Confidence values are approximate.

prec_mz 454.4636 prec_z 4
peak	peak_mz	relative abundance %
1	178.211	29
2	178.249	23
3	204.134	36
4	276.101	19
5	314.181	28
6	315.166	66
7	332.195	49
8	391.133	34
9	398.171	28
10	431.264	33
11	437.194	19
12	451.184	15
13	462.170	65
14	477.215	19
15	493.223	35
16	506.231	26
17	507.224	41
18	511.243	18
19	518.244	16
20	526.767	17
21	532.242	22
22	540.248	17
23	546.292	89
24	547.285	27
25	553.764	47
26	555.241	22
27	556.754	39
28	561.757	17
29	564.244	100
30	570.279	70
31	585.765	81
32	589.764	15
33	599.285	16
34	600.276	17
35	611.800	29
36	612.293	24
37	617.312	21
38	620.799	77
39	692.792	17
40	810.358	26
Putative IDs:
- M(+15.99)QDAITSVINAADVQGK, carrying a calcium ion in place of two protons (+37.947 Da) at an undetermined site (0.90)
Peak assignments: y2 204.134 | b2 276.101 | y3-17 315.166 | y3 332.195 | b3 391.133 | b4-64 398.171 | y4 431.264 | b4 462.170 | y9^2 477.215 | y10-17^2 518.244 | y10^2 526.767 | y11-17^2 561.757 | y11^2 570.279 | y12-18^2 611.800 | y12-17^2 612.293 | y12^2 620.799

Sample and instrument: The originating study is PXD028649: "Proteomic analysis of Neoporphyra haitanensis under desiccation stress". The biological source of the sample is Pyropia haitanensis. Recorded for this sample: material: thalli; treatment: desiccation to 5% relative water content. The protease used was trypsin. Run on Orbitrap Fusion Lumos, fragmented with HCD.